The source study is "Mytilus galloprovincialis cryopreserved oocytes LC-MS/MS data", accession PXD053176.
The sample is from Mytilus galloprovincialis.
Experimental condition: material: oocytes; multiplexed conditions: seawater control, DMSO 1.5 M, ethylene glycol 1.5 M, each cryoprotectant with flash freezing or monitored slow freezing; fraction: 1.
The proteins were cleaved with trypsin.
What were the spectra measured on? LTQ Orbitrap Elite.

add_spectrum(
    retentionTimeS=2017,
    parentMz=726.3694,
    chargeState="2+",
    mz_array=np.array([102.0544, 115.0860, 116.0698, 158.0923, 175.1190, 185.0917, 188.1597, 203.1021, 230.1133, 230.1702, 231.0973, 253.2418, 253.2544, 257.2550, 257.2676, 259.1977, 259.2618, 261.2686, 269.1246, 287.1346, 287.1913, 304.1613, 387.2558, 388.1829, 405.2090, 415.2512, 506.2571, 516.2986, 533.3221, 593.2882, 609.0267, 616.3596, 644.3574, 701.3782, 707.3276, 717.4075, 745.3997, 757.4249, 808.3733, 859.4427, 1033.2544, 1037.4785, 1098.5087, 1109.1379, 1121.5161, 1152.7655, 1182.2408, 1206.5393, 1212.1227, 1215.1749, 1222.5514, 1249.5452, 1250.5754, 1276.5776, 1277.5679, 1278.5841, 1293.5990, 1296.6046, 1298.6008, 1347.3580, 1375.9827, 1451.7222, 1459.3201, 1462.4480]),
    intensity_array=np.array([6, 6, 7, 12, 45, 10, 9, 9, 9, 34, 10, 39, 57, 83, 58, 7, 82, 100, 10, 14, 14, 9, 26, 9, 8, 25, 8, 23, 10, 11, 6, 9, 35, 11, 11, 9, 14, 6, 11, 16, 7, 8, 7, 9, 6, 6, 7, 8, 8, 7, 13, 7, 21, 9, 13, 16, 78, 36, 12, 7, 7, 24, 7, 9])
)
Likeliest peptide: [TMT6plex]-GQTQTNSTTER (almost certain)
Calculated monoisotopic mass: 1450.7215 Da; Precursor error: +1.9 ppm; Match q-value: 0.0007; Protein match: Protein odr-4 homolog (MGAL_10B011849, A0A8B6DZU3); Organism: Mytilus galloprovincialis; Order not shown by the fragments: none
Fragment assignments:
102.0544: Imm-E
158.0923: y1-NH3
175.1190: y1
230.1702: cleaved tag
259.1977: a1
287.1346: y2-NH3
287.1913: b1
304.1613: y2
387.2558: a2
388.1829: y3-NH3
405.2090: y3
415.2512: b2
506.2571: y4
516.2986: b3
593.2882: y5
616.3596: a4
644.3574: b4
707.3276: y6
717.4075: a5
745.3997: b5
808.3733: y7
859.4427: b6
1037.4785: y9
1451.7222: p